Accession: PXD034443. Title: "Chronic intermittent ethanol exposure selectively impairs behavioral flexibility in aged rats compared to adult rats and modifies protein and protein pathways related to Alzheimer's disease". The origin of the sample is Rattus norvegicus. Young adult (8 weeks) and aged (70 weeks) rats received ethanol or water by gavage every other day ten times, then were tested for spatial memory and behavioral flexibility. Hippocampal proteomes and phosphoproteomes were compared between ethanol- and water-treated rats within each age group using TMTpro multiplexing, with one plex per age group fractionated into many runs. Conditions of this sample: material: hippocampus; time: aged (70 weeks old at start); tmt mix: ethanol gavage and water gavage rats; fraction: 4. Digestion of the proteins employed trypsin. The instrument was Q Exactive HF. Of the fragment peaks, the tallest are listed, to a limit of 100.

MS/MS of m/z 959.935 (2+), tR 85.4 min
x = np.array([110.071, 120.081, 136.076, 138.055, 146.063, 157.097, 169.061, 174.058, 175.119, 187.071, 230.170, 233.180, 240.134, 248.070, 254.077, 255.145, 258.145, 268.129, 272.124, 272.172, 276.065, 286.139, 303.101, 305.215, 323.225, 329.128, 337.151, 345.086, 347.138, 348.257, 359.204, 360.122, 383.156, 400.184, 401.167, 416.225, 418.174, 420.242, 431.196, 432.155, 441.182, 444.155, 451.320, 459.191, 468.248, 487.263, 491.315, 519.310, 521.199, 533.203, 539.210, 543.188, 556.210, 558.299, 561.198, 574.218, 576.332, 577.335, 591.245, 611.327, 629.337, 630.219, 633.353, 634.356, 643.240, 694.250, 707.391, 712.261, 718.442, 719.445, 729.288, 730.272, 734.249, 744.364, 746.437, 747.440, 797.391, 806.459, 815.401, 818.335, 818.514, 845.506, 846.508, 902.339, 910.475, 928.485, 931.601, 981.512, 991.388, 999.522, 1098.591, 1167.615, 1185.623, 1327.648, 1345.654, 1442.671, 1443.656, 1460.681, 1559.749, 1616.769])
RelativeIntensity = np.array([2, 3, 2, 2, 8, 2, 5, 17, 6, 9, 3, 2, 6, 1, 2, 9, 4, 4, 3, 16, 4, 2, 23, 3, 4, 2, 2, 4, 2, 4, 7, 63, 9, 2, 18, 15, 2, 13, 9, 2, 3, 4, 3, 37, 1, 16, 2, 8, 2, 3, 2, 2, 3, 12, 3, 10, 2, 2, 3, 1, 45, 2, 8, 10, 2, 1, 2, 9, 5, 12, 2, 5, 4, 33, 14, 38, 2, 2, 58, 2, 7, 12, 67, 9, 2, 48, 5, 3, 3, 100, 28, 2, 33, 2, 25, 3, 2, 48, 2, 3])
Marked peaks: 175.119 (y1); 272.172 (y2); 359.204 (y3); 416.225 (y4); 487.263 (y5); 558.299 (y6); 629.337 (y7); 744.364 (y8); 815.401 (y9); 928.485 (y10); 999.522 (y11); 1098.591 (y12); 1185.623 (y13); 1345.654 (y14); 1460.681 (y15); 1559.749 (y16); 1616.769 (y17); 174.058 (b1); 303.101 (b2); 360.122 (b3); 459.191 (b4); 574.218 (b5); 734.249 (b6); 991.388 (b9); 255.145 (y2-17); 611.327 (y7-18); 797.391 (y9-18); 910.475 (y10-18); 981.512 (y11-18); 1167.615 (y13-18); 1327.648 (y14-18); 1442.671 (y15-18); 1443.656 (y15-17); 441.182 (b4-18); 556.210 (b5-18); 902.339 (b8-18); 146.063 (a1); 431.196 (a4); 157.097 (int(GV)); 169.061 (int(EG-18)); 187.071 (int(EG)); 240.134 (int(SVA-18)); 248.070 (int(C(cam)S)); 258.145 (int(SVA)); 268.129 (int(EGV-18)); 272.124 (int(GVD)); 276.065 (int(DC(cam))); 286.139 (int(EGV)); 329.128 (int(C(cam)SV-18)); 347.138 (int(C(cam)SV)); 401.167 (int(EGVD)); 418.174 (int(C(cam)SVA)); 432.155 (int(GVDC(cam)))
Leading candidate: (ac)-MEGVDC(cam)SVALADAAAGSPR
Confidence in the match: high, 99%
Molecular formula: C77H127N23O30S2
Organism: Rattus norvegicus
Observed mass: 1917.855 Da
Residues whose order the peaks leave open: none